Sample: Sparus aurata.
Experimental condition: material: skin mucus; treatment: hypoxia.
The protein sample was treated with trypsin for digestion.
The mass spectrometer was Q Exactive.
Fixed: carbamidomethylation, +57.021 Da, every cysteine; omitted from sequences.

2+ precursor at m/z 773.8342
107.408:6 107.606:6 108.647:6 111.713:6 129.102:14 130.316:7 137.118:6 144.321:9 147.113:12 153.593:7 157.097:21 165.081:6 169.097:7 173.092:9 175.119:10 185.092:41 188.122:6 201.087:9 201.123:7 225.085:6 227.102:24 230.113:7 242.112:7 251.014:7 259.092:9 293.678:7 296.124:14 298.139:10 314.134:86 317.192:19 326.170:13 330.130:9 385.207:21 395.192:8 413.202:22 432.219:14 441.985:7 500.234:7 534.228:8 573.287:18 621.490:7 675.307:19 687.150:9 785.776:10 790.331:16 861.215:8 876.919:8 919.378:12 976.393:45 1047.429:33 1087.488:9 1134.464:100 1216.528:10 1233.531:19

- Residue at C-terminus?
  Arginine, written R.

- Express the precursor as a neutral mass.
  1545.654 Da [(m/z − 1.00728) × 2].

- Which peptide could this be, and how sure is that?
  SPEVSAGEDQDDAAR (prob. 0.99)

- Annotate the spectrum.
  m/z 157.097: a2
m/z 175.119: y1
m/z 185.092: b2
m/z 227.102: internal PE
m/z 296.124: b3-H2O
m/z 314.134: b3
m/z 317.192: y3
m/z 326.170: internal PEV
m/z 385.207: a4
m/z 395.192: b4-H2O
m/z 413.202: b4
m/z 432.219: y4
m/z 500.234: b5
m/z 675.307: y6
m/z 790.331: y7
m/z 919.378: y8
m/z 976.393: y9
m/z 1047.429: y10
m/z 1134.464: y11
m/z 1233.531: y12

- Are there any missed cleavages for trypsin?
  No, none.

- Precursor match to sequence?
  The error is -0.3 ppm, given a calculated m/z of 773.8344.

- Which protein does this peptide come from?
  Caldesmon 1b (A0A671WYI9), residues 149 to 163.

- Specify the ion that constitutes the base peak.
  m/z 1134.464 represents y11, namely the last 11 residues (SAGEDQDDAAR), charge 1+.